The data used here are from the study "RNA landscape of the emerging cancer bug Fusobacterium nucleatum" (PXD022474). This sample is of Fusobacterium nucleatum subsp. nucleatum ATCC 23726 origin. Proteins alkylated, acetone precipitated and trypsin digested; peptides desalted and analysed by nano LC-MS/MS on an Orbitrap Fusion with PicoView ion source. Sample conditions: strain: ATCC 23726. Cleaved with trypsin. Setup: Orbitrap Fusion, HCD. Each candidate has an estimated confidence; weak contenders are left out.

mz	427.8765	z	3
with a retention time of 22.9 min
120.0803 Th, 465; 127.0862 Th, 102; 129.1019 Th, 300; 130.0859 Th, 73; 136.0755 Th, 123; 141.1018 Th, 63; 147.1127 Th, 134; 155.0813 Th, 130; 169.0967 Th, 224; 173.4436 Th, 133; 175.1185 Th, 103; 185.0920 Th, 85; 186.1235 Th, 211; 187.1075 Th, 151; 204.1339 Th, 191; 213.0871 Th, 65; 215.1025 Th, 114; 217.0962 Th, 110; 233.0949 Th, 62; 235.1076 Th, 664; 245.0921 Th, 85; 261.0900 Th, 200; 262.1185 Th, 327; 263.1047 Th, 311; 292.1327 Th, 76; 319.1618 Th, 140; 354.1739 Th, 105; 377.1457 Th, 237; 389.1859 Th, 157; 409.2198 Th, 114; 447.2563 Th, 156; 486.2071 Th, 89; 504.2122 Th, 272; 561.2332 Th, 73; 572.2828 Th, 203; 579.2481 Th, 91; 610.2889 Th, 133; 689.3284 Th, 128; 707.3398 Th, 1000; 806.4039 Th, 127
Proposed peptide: VDFNVPM(+31.99)KDGK
Match probability: 90%
Runners-up: none close
Elemental formula: C55H88N14O19S
Theoretical neutral mass: 1280.6071 Da
Error: +0.5 ppm
Intensity explained: 55%
Backbone bonds with an ion: 8 of 10
Source protein: Phosphoglycerate kinase (pgk, Q8RFN7)
Location: 19-29
Precursor neutral mass: 1280.608 Da
Peak identities: F immonium at 120.0803, y1-H2O at 129.1019, y1-NH3 at 130.0859, y1 at 147.1127, y2-H2O at 186.1235, a2 at 187.1075, y2 at 204.1339, b2 at 215.1025, y3 at 319.1618, y6(2+) at 354.1739, int. DFN at 377.1457, int. PM(+31.99)K at 389.1859, y4 at 447.2563, int. PM(+31.99)KD at 504.2122, int. PM(+31.99)KDG at 561.2332, y5 at 610.2889, y6-H2O at 689.3284, y6 at 707.3398, y7 at 806.4039